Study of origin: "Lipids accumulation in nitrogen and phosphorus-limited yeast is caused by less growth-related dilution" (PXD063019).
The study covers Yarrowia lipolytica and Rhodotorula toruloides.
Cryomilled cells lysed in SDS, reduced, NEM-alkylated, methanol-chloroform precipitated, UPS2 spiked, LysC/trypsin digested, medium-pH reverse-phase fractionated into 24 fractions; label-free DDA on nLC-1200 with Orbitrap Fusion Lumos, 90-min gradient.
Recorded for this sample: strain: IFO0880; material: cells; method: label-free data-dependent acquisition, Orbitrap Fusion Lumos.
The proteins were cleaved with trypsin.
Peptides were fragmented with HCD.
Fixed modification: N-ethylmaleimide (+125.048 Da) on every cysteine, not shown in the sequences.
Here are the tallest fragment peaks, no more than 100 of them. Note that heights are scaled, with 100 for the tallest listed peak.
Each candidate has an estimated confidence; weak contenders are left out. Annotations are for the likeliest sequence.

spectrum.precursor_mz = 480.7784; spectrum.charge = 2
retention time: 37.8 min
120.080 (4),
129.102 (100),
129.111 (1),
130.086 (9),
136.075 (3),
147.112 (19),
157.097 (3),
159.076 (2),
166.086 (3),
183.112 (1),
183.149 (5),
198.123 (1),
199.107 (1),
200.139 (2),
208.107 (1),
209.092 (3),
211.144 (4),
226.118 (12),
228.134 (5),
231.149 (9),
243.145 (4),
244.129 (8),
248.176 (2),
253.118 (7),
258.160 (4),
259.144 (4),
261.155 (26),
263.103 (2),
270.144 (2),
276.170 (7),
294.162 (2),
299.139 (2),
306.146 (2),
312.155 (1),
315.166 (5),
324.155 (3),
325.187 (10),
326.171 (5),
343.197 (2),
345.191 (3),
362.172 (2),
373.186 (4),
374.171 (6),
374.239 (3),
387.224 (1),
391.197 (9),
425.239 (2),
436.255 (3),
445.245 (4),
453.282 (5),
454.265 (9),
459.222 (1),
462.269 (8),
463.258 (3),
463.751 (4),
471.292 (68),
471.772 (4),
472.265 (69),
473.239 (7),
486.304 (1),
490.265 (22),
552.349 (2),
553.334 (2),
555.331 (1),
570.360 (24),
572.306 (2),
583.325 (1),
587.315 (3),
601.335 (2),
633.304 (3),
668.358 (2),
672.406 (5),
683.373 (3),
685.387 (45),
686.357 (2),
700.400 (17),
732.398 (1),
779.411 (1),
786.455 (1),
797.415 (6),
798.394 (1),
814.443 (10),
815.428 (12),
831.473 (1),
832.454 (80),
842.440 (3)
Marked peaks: 120.080 = imm F, 129.102 = y1-H2O, 130.086 = y1-NH3, 147.112 = y1, 183.149 = int. PL-CO, 200.139 = int. LN-CO, 211.144 = int. PL, 228.134 = int. LN, 243.145 = y2-H2O, 244.129 = y2-NH3, 248.176 = a2, 258.160 = b2-H2O, 259.144 = b2-NH3, 261.155 = y2, 263.103 = int. FD, 276.170 = b2, 294.162 = b5²⁺, 312.155 = int. DVP, 325.187 = int. PLN, 343.197 = y6²⁺, 362.172 = int. FDV, 373.186 = b3-H2O, 374.171 = b3-NH3, 374.239 = y3, 391.197 = b3, 425.239 = int. DVPL, 453.282 = y4-H2O, 454.265 = y4-NH3, 459.222 = int. FDVP, 462.269 = a4, 471.292 = y4, 471.772 = parent-H2O²⁺, 472.265 = parent-NH3²⁺, 473.239 = b4-NH3, 490.265 = b4, 553.334 = y5-NH3, 570.360 = y5, 587.315 = b5, 668.358 = y6-NH3, 672.406 = a6, 683.373 = b6-NH3, 685.387 = y6, 700.400 = b6, 797.415 = b7-NH3, 814.443 = b7, 815.428 = y7-NH3, 832.454 = y7
Putative peptide: KFDVPLNK
Reliability: confident
Modifications: none; Formula: C45H73N11O12; Calculated mass: 959.5440 Da; Precursor mass error: -1.8 ppm; Intensity explained: 86%; Order not shown by the fragments: none